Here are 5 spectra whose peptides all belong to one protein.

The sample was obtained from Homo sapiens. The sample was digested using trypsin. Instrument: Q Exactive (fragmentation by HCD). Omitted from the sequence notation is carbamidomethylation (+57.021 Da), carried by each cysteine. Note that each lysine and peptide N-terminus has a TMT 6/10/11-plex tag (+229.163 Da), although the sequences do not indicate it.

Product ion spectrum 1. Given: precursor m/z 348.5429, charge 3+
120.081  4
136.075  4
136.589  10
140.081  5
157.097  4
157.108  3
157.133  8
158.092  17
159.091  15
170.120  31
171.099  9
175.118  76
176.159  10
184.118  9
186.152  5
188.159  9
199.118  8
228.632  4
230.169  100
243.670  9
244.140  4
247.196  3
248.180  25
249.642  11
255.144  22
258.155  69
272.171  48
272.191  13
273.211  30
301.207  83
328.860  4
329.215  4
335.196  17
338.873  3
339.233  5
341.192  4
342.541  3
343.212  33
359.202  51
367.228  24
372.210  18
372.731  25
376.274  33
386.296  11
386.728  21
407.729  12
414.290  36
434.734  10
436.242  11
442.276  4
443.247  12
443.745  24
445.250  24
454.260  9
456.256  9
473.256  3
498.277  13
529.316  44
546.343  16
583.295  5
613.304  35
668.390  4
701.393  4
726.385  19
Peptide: ALDRSPR
ID confidence: very strong, 99%
Next best: n/a
Peak labels:
120.081  4 = ?
136.075  4 = ?
136.589  10 = y2++
140.081  5 = ?
157.097  4 = ?
157.108  3 = y1-H2O
157.133  8 = ?
158.092  17 = y1-NH3
159.091  15 = ?
170.120  31 = ?
171.099  9 = y3-H2O++
175.118  76 = y1
176.159  10 = ?
184.118  9 = ?
186.152  5 = ?
188.159  9 = ?
199.118  8 = ?
228.632  4 = ?
230.169  100 = whole tag
243.670  9 = ?
244.140  4 = internal RS
247.196  3 = ?
248.180  25 = ?
249.642  11 = y4-NH3++
255.144  22 = y2-NH3
258.155  69 = y4++
272.171  48 = y2
272.191  13 = ?
273.211  30 = a1
301.207  83 = b1
328.860  4 = ?
329.215  4 = ?
335.196  17 = ?
338.873  3 = ?
339.233  5 = ?
341.192  4 = y3-H2O
342.541  3 = p-H2O+++
343.212  33 = b4++
359.202  51 = y3
367.228  24 = ?
372.210  18 = y6++
372.731  25 = ?
376.274  33 = ?
386.296  11 = a2
386.728  21 = b5++
407.729  12 = ?
414.290  36 = b2
434.734  10 = ?
436.242  11 = ?
442.276  4 = ?
443.247  12 = ?
443.745  24 = ?
445.250  24 = ?
454.260  9 = ?
456.256  9 = ?
473.256  3 = ?
498.277  13 = y4-NH3
529.316  44 = b3
546.343  16 = ?
583.295  5 = ?
613.304  35 = y5-NH3
668.390  4 = b4-NH3
701.393  4 = ?
726.385  19 = y6-NH3

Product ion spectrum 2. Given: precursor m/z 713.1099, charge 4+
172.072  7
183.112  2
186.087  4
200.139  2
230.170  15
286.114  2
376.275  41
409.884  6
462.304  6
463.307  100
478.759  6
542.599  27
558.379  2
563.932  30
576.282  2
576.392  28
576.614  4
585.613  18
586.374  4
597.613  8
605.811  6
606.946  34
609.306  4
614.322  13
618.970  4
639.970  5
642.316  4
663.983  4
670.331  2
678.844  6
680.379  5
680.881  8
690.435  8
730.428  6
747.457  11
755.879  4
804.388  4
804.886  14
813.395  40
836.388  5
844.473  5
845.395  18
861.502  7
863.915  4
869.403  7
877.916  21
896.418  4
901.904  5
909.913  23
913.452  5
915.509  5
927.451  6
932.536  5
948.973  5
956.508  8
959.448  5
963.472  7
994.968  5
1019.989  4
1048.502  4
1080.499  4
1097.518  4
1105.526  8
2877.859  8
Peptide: RQAQQDRDEM[Oxidation]ADEVANGNLSK
ID confidence: very strong, 99%
Next best: n/a
Peak labels:
172.072  7 = internal NG
183.112  2 = ?
186.087  4 = internal AN
200.139  2 = ?
230.170  15 = whole tag
286.114  2 = internal NGN
376.275  41 = y1
409.884  6 = b8+++
462.304  6 = ?
463.307  100 = y2
478.759  6 = b6++
542.599  27 = ?
558.379  2 = y3-H2O
563.932  30 = b12+++
576.282  2 = ?
576.392  28 = y3
576.614  4 = ?
585.613  18 = ?
586.374  4 = ?
597.613  8 = ?
605.811  6 = b8-NH3++
606.946  34 = b13+++
609.306  4 = ?
614.322  13 = b8++
618.970  4 = ?
639.970  5 = b14+++
642.316  4 = ?
663.983  4 = ?
670.331  2 = ?
678.844  6 = b9++
680.379  5 = ?
680.881  8 = ?
690.435  8 = y4
730.428  6 = y5-NH3
747.457  11 = y5
755.879  4 = ?
804.388  4 = ?
804.886  14 = ?
813.395  40 = ?
836.388  5 = b12-H2O++
844.473  5 = y6-NH3
845.395  18 = b12++
861.502  7 = y6
863.915  4 = ?
869.403  7 = y14++
877.916  21 = ?
896.418  4 = ?
901.904  5 = ?
909.913  23 = b13++
913.452  5 = ?
915.509  5 = y7-NH3
927.451  6 = ?
932.536  5 = y7
948.973  5 = ?
956.508  8 = b6
959.448  5 = b14++
963.472  7 = ?
994.968  5 = b15++
1019.989  4 = ?
1048.502  4 = ?
1080.499  4 = b17++
1097.518  4 = ?
1105.526  8 = ?
2877.859  8 = ?

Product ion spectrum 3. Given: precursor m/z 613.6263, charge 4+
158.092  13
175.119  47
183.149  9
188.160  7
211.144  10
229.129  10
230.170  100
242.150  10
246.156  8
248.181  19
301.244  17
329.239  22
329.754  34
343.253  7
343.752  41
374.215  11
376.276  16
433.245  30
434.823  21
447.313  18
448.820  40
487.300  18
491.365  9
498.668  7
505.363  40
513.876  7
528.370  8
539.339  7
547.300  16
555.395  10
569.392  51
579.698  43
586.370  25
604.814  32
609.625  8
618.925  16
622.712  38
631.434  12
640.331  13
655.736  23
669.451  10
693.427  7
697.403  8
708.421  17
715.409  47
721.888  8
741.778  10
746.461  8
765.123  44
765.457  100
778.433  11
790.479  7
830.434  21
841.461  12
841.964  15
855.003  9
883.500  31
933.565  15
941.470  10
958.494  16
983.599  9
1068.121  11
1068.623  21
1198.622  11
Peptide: VKPLLQVTRQDEVLQAR
ID confidence: very strong, 99%
Next best: n/a
Peak labels:
158.092  13 = y1-NH3
175.119  47 = y1
183.149  9 = internal PL-CO
188.160  7 = ?
211.144  10 = internal PL
229.129  10 = y2-NH3
230.170  100 = whole tag
242.150  10 = internal LQ
246.156  8 = y2
248.181  19 = ?
301.244  17 = a1
329.239  22 = b1
329.754  34 = ?
343.253  7 = ?
343.752  41 = b2++
374.215  11 = y3
376.276  16 = ?
433.245  30 = ?
434.823  21 = ?
447.313  18 = ?
448.820  40 = b4++
487.300  18 = y4
491.365  9 = ?
498.668  7 = b9+++
505.363  40 = b5++
513.876  7 = ?
528.370  8 = ?
539.339  7 = ?
547.300  16 = ?
555.395  10 = ?
569.392  51 = b6++
579.698  43 = b11+++
586.370  25 = y5
604.814  32 = ?
609.625  8 = ?
618.925  16 = b7++
622.712  38 = b12+++
631.434  12 = ?
640.331  13 = ?
655.736  23 = b13+++
669.451  10 = b8++
693.427  7 = b14+++
697.403  8 = y6-H2O
708.421  17 = y16+++
715.409  47 = y6
721.888  8 = y12++
741.778  10 = ?
746.461  8 = ?
765.123  44 = ?
765.457  100 = ?
778.433  11 = y13++
790.479  7 = ?
830.434  21 = y7
841.461  12 = ?
841.964  15 = ?
855.003  9 = ?
883.500  31 = y15++
933.565  15 = b12++
941.470  10 = y8-NH3
958.494  16 = y8
983.599  9 = ?
1068.121  11 = ?
1068.623  21 = ?
1198.622  11 = y10-NH3

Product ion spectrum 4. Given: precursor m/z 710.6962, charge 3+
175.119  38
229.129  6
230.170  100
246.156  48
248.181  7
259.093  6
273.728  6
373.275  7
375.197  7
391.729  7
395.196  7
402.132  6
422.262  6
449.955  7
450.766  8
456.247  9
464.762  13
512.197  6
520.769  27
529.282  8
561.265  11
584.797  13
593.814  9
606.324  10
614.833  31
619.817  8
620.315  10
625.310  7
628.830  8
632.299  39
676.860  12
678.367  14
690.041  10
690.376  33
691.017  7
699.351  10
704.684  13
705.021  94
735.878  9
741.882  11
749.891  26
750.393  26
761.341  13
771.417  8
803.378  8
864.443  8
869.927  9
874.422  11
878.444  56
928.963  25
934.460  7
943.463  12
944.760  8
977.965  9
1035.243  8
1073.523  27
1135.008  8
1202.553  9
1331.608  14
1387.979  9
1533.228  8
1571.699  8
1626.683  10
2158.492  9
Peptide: RRQEEEAGALEAGEEAR
ID confidence: very strong, 99%
Next best: n/a
Peak labels:
175.119  38 = y1
229.129  6 = y2-NH3
230.170  100 = whole tag
246.156  48 = y2
248.181  7 = ?
259.093  6 = internal EE
273.728  6 = ?
373.275  7 = ?
375.197  7 = y3
391.729  7 = b4-NH3++
395.196  7 = ?
402.132  6 = ?
422.262  6 = ?
449.955  7 = ?
450.766  8 = ?
456.247  9 = b5-NH3++
464.762  13 = b5++
512.197  6 = ?
520.769  27 = b6-NH3++
529.282  8 = b6++
561.265  11 = y5
584.797  13 = b8-NH3++
593.814  9 = ?
606.324  10 = ?
614.833  31 = ?
619.817  8 = ?
620.315  10 = b9-NH3++
625.310  7 = ?
628.830  8 = b9++
632.299  39 = y6
676.860  12 = b10-NH3++
678.367  14 = ?
690.041  10 = ?
690.376  33 = ?
691.017  7 = ?
699.351  10 = ?
704.684  13 = ?
705.021  94 = p-NH3+++
735.878  9 = ?
741.882  11 = ?
749.891  26 = b11++
750.393  26 = b11++ iso1
761.341  13 = y7
771.417  8 = ?
803.378  8 = ?
864.443  8 = ?
869.927  9 = b14-NH3++
874.422  11 = y8
878.444  56 = b14++
928.963  25 = ?
934.460  7 = b15-NH3++
943.463  12 = ?
944.760  8 = ?
977.965  9 = ?
1035.243  8 = ?
1073.523  27 = y11
1135.008  8 = ?
1202.553  9 = y12
1331.608  14 = y13
1387.979  9 = ?
1533.228  8 = ?
1571.699  8 = ?
1626.683  10 = ?
2158.492  9 = ?

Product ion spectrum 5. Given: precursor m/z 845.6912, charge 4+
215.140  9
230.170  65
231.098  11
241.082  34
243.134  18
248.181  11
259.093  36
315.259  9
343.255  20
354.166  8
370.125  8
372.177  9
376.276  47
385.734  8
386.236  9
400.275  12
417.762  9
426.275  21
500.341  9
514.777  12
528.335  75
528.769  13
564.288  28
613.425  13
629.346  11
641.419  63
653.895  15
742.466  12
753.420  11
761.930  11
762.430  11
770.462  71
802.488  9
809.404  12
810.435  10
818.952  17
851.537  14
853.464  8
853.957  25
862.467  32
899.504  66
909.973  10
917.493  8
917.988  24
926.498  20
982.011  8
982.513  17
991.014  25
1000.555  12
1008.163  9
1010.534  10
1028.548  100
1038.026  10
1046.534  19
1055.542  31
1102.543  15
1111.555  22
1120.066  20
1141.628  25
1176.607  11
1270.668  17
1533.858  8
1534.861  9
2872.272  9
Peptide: LGQLEEELEEEQSNSELLNDRYRK
ID confidence: very strong, 99%
Next best: n/a
Peak labels:
215.140  9 = internal LE-CO
230.170  65 = whole tag
231.098  11 = internal EE-CO
241.082  34 = internal EE-H2O
243.134  18 = internal LE
248.181  11 = ?
259.093  36 = internal EE
315.259  9 = a1
343.255  20 = b1
354.166  8 = internal LEE-H2O
370.125  8 = ?
372.177  9 = internal LEE
376.276  47 = y1
385.734  8 = ?
386.236  9 = ?
400.275  12 = b2
417.762  9 = y4-NH3++
426.275  21 = y4++
500.341  9 = a3
514.777  12 = ?
528.335  75 = b3
528.769  13 = ?
564.288  28 = ?
613.425  13 = a4
629.346  11 = ?
641.419  63 = b4
653.895  15 = y8++
742.466  12 = a5
753.420  11 = ?
761.930  11 = y10++
762.430  11 = y10++ iso1
770.462  71 = b5
802.488  9 = ?
809.404  12 = ?
810.435  10 = y11-NH3++
818.952  17 = y11++
851.537  14 = y4
853.464  8 = y12-H2O++
853.957  25 = y12-NH3++
862.467  32 = y12++
899.504  66 = b6
909.973  10 = ?
917.493  8 = y13-H2O++
917.988  24 = y13-NH3++
926.498  20 = y13++
982.011  8 = y14-H2O++
982.513  17 = y14-NH3++
991.014  25 = y14++
1000.555  12 = a7
1008.163  9 = ?
1010.534  10 = b7-H2O
1028.548  100 = b7
1038.026  10 = ?
1046.534  19 = y15-H2O++
1055.542  31 = y15++
1102.543  15 = ?
1111.555  22 = y16-NH3++
1120.066  20 = y16++
1141.628  25 = b8
1176.607  11 = y17++
1270.668  17 = b9
1533.858  8 = ?
1534.861  9 = ?
2872.272  9 = ?

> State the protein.
Myosin-14 (MYH14, Q7Z406).